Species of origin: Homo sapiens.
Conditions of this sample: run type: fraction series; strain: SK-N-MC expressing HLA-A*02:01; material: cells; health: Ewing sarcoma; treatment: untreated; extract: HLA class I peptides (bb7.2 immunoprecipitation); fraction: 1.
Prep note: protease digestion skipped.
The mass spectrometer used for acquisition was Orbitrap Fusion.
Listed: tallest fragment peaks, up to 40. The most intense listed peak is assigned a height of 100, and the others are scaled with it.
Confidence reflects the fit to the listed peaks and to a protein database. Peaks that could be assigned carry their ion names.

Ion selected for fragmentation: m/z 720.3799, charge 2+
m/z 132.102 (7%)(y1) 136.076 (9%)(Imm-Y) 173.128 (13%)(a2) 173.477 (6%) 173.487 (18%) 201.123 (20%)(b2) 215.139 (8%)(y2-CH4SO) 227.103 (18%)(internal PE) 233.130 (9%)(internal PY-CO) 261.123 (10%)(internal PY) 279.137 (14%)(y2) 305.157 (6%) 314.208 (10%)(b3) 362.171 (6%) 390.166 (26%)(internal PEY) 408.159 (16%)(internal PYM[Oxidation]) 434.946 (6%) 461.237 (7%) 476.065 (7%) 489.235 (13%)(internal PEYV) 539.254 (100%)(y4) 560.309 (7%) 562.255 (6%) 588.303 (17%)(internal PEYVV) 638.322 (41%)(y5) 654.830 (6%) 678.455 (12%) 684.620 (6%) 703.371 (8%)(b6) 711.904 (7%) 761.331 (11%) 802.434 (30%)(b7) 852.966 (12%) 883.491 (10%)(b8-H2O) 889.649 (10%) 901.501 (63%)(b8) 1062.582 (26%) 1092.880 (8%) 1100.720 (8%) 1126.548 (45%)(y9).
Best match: SLLPEYVVPYM[Oxidation]I
Est. probability: 99%
Modifications: oxidation on M11; Formula: C69H106N12O19S; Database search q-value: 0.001; From protein: Sister chromatid cohesion protein PDS5 homolog A (PDS5A, Q29RF7); Residues: 995-1006; Observed mass: 1438.745 Da